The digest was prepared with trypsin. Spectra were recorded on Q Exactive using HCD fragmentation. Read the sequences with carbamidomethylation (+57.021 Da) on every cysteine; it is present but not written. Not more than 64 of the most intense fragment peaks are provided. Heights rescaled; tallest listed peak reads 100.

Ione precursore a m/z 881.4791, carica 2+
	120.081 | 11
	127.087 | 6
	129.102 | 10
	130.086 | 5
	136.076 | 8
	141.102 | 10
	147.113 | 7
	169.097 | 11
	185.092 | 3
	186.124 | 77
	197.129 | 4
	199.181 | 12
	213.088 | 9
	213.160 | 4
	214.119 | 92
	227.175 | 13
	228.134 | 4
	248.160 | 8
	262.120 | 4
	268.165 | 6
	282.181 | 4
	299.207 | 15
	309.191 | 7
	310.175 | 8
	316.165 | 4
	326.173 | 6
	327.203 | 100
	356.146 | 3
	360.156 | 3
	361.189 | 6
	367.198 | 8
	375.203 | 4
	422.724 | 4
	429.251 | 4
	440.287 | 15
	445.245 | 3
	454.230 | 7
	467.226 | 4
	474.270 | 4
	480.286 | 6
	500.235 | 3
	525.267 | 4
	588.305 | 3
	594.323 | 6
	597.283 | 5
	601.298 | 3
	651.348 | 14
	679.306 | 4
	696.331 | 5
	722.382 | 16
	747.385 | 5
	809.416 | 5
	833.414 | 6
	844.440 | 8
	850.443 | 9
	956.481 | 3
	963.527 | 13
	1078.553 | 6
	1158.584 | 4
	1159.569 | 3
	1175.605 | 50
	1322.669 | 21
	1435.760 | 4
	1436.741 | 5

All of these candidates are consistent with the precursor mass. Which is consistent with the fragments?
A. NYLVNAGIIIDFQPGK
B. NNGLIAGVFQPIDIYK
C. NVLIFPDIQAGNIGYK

Final answer: C, NVLIFPDIQAGNIGYK. b and y ions with a match: 2 for A, 2 for B and 17 for C.

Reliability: very high, 99%
Explained peaks: 147.113: y1, 310.175: y2, 367.198: y3, 480.286: y4, 594.323: y5, 651.348: y6, 722.382: y7, 850.443: y8, 963.527: y9, 1078.553: y10, 1175.605: y11, 588.305: y11^2+, 1322.669: y12, 1435.760: y13, 214.119: b2, 327.203: b3, 440.287: b4, 129.102: y1-18, 130.086: y1-17, 833.414: y8-17, 1158.584: y11-17, 309.191: b3-18, 186.124: a2, 299.207: a3, 185.092: int PD-28, 199.181: int LI-28, 213.088: int PD, 213.160: int VL, 227.175: int LI, 228.134: int NI, 326.173: int PDI, 360.156: int FPD, 454.230: int PDIQ, 525.267: int PDIQA, 120.081: imm(F), 136.076: imm(Y)